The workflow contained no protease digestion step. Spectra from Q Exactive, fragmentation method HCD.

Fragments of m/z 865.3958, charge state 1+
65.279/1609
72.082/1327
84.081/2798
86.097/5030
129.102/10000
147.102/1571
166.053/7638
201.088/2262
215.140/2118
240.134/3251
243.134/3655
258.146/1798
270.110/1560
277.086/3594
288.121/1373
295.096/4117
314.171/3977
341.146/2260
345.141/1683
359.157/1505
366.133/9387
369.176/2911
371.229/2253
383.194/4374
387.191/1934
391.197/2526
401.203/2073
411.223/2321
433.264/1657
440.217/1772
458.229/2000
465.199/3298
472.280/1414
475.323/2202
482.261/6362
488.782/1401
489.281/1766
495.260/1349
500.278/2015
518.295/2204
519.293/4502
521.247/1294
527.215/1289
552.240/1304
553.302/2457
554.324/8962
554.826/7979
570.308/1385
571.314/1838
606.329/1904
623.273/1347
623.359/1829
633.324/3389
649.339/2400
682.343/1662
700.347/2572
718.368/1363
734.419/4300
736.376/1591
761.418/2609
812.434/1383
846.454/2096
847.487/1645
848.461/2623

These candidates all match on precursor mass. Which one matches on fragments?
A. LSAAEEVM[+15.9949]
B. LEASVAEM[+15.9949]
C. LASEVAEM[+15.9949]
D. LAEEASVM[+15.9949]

The answer is LEASVAEM[+15.9949], option B. b and y ions matched to peaks: 2 for A, 12 for B, 8 for C and 4 for D.

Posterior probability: 0.99
Assigned peaks:
- 366.133: y3+
- 166.053: y1+
- 482.261: b5-H2O+
- 86.097: imm(L/I)
- 383.194: b4-H2O+
- 295.096: y2+
- 314.171: b3+
- 243.134: b2+
- 277.086: y2-H2O+
- 465.199: y4+
- 240.134: internal ASV-H2O
- 700.347: b7+
- 553.302: b6-H2O+
- 215.140: a2+
- 401.203: b4+
- 500.278: b5+
- 571.314: b6+
- 258.146: internal ASV
- 682.343: b7-H2O+
- 270.110: internal EAS-H2O
- 288.121: internal EAS
- 623.273: y6+
- 72.082: imm(V)
- 552.240: y5+